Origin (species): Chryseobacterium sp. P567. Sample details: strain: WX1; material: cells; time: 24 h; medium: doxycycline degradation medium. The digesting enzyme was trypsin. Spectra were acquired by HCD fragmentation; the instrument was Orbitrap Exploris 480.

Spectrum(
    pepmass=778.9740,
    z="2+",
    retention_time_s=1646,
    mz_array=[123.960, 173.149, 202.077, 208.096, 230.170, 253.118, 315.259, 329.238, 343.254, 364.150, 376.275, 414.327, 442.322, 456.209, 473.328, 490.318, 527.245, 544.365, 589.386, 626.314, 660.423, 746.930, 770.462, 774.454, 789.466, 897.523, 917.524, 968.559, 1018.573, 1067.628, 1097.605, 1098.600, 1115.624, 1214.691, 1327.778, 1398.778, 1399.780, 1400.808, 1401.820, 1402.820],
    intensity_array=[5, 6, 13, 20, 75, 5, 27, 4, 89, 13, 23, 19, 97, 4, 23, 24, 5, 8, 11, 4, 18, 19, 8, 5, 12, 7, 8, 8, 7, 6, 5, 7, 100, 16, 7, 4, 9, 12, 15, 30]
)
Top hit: [TMT6plex]-LVPTQEAVNK[TMT6plex]
Confidence in the match: high, 99%
Mods: a TMT 6/10/11-plex tag on the N-terminus and a TMT 6/10/11-plex tag on K10; Mass error: -0.3 ppm; Explained intensity: 74%; Backbone bonds with an ion: 9 of 9; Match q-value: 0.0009; Precursor neutral mass: 1555.933 Da; Order taken from the database: none
Peak assignments:
  230.170 whole tag
  315.259 a1
  343.254 b1
  376.275 y1
  414.327 a2
  442.322 b2
  456.209 int(PTQE)
  490.318 y2
  527.245 int(PTQEA)
  589.386 y3
  626.314 int(PTQEAV)
  660.423 y4
  770.462 precursor-NH3 2+
  789.466 y5
  897.523 b6
  917.524 y6
  968.559 b7
  1018.573 y7
  1067.628 b8
  1097.605 y8-H2O
  1098.600 y8-NH3
  1115.624 y8
  1214.691 y9